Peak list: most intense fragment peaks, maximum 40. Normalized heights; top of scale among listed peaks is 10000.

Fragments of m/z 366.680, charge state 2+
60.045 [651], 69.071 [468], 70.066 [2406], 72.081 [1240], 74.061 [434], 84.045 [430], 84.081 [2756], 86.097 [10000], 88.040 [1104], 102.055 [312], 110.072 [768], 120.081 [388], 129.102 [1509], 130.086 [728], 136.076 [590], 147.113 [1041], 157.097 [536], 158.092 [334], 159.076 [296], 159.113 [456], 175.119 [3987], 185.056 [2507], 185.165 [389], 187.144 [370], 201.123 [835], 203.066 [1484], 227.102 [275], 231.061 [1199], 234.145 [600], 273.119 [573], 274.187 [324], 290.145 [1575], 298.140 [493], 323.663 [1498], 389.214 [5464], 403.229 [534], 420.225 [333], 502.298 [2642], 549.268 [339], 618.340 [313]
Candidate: DDLGNAK (85%)
Molecular formula: C29H49N9O13
Calculated monoisotopic mass: 731.3450 Da
Explained intensity: 55%
Bond coverage: 3 of 6
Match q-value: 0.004
Protein match: BAG family molecular chaperone regulator 2 (Bag2, Q91YN9)
Taxon: Mus musculus
Termini: one end was not made by the enzyme
Peak annotations: Imm-K-NH3 = 84.081 | Imm-L/I = 86.097 | a1+ = 88.040 | y1-H2O+ = 129.102 | y1-NH3+ = 130.086 | y1+ = 147.113 | y2-NH3+ = 201.123 | a2+ = 203.066 | b2+ = 231.061 | y4+ = 389.214 | y5+ = 502.298

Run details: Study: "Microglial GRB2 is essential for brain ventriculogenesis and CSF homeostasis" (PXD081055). Source species: Mus musculus. Experimental condition: material: whole brain; genotype: microglia-specific Grb2 knockout (Cx3cr1-Cre Grb2 fl/fl); health: hydrocephalus. Cleavage enzyme: trypsin. MS instrument: Q Exactive Plus | fragmentation: HCD.